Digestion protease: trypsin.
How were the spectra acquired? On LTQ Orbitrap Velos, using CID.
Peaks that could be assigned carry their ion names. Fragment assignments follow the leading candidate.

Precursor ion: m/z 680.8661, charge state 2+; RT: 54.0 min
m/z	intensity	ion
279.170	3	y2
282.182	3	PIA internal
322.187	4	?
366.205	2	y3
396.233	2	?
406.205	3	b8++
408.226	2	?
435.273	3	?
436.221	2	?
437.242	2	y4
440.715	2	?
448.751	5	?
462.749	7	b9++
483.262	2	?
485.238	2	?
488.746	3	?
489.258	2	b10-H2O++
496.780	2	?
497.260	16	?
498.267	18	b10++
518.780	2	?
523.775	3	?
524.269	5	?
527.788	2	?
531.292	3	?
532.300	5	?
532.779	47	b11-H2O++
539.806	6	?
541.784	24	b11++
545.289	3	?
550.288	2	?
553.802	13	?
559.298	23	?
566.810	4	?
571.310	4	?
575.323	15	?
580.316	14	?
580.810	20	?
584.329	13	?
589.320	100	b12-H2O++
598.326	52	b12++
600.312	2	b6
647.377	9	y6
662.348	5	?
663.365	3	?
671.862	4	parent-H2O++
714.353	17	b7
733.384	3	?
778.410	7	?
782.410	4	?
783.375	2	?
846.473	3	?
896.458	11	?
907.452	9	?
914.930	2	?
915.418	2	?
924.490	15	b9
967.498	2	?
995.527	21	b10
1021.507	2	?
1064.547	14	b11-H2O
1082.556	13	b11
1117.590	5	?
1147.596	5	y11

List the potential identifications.
GRPTSTNPIASIF 0.99